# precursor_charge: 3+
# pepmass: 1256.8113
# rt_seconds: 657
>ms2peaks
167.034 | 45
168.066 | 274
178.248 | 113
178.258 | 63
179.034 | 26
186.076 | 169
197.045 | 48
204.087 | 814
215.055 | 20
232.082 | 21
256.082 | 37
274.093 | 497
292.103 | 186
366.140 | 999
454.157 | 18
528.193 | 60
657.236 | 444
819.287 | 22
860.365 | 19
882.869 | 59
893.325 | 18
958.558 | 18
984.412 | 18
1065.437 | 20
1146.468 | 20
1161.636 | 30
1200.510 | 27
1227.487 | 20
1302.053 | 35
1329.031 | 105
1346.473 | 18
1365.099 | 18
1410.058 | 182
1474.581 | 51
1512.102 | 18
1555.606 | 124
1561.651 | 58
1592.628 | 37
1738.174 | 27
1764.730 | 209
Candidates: unknown
Measured neutral mass: 3767.412 Da

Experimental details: The sample comes from Homo sapiens. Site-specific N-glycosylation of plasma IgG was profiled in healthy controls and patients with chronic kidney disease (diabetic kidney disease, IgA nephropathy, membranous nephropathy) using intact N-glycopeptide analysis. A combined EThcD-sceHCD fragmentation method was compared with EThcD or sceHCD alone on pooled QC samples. Cleaved with trypsin. Mass spectrometer: Orbitrap Fusion Lumos. Fragmentation method: HCD.